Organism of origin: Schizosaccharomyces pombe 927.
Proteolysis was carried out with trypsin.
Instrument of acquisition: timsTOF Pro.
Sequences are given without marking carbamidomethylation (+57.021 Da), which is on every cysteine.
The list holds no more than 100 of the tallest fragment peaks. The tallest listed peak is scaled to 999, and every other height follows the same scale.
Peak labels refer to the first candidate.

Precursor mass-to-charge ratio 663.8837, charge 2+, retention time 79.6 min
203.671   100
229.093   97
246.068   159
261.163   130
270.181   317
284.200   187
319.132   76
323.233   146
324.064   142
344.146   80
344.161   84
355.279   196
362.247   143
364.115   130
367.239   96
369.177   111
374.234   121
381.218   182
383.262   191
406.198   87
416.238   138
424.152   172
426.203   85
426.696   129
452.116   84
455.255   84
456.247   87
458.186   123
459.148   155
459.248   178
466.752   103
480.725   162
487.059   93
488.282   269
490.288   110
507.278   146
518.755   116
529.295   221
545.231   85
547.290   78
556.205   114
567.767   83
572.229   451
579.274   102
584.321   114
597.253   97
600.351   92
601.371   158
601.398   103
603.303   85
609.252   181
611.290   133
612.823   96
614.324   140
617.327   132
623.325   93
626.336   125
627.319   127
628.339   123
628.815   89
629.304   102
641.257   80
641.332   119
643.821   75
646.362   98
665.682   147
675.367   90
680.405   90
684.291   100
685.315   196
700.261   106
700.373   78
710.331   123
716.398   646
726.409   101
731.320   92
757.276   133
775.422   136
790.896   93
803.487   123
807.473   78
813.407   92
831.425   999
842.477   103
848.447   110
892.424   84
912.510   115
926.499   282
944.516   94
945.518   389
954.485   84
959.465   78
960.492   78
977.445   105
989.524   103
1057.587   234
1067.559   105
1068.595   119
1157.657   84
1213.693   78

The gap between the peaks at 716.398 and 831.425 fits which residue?
The gap equals 115.027 and corresponds to aspartate (D), which has a residue mass of 115.027.

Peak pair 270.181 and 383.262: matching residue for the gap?
Spacing 113.081 -> leucine or isoleucine (L/I), residue mass 113.084.

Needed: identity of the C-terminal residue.
K, that is, lysine.

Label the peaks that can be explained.
831.425 is y7; 716.398 is y6; 270.181 is b3; 926.499 is y8-H2O; 488.282 is y4; 1057.587 is y9; 529.295 is y9^2; 383.262 is b4; 601.371 is y5; 458.186 is int. DDIN; 374.234 is y3; 1067.559 is b10; 726.409 is b7; 944.516 is y8; 813.407 is y7-H2O; 344.146 is int. IDD; 1213.693 is y11

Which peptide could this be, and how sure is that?
LGVLIDDINNIK (near certain, 99%)

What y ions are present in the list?
y3, y4, y5, y6, y7, y8, y9 and y11.

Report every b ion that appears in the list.
b3, b4, b7 and b10.

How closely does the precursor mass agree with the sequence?
Calculation gives m/z 663.8850, hence an error of -2.0 ppm.